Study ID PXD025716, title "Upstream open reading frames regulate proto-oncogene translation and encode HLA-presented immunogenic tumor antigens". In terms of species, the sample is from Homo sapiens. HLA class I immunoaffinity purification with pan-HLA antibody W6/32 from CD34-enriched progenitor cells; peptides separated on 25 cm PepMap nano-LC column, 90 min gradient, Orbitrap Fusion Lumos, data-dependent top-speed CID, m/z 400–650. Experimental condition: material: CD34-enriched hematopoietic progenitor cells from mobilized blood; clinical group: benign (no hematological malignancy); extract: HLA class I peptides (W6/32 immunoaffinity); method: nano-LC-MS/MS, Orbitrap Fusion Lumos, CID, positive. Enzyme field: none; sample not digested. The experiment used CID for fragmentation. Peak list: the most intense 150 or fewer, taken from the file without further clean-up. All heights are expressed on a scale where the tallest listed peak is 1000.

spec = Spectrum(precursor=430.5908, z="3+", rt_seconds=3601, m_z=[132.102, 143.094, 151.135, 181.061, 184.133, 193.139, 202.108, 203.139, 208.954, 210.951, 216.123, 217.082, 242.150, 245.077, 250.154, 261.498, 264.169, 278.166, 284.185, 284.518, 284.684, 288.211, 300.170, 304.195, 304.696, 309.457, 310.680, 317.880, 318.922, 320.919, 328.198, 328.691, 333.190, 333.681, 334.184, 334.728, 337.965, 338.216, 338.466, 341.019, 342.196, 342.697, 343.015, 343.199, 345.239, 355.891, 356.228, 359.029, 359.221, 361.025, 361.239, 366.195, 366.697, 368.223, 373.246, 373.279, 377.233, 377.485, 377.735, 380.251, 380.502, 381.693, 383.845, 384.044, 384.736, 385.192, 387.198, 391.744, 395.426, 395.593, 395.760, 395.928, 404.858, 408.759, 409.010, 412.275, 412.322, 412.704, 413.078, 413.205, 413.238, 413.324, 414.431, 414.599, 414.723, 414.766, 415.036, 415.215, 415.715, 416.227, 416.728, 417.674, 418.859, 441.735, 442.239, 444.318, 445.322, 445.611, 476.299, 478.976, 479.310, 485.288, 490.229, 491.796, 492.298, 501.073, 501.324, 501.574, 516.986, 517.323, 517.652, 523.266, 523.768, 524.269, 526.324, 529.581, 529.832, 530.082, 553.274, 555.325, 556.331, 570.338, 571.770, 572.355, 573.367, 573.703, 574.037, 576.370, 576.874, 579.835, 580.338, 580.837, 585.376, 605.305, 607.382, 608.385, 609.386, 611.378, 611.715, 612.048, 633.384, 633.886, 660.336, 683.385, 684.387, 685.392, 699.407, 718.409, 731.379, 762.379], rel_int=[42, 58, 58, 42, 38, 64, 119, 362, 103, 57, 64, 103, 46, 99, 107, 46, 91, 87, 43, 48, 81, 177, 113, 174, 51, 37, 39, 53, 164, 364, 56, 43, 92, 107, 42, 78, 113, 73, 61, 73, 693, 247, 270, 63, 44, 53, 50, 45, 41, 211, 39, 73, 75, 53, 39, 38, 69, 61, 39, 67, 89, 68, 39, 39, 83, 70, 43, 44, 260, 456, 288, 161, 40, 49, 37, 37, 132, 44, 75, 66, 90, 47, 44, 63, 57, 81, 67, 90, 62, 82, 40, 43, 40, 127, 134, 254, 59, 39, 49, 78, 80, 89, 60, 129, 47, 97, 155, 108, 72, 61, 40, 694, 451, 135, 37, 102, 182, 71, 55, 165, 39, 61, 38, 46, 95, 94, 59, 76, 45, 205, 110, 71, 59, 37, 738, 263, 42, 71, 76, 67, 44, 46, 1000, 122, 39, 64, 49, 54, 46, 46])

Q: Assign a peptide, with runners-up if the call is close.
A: GRLDLQYAKLL
Confidence: 99%

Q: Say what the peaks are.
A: y1 = 132.102, b5^2+ = 278.166, y5^2+ = 304.195, y5^2+ iso1 = 304.696, b6-H2O^2+ = 333.190, b6-NH3^2+ = 333.681, b6-NH3^2+ iso1 = 334.184, b6^2+ = 342.196, b6^2+ iso1 = 342.697, b6^2+ iso2 = 343.199, y6^2+ = 368.223, y3 = 373.279, b7-H2O^2+ = 414.723, b7-NH3^2+ = 415.215, b7-NH3^2+ iso1 = 415.715, b4 = 442.239, y4 = 444.318, y4 iso1 = 445.322, b5 = 555.325, b5 iso1 = 556.331, b10^2+ = 579.835, b10^2+ iso1 = 580.338, b10^2+ iso2 = 580.837, y5 = 607.382, y5 iso1 = 608.385, y5 iso2 = 609.386, b6 = 683.385, b6 iso1 = 684.387, y6-NH3 = 718.409

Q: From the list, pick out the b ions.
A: b4, b5, b6 and b10.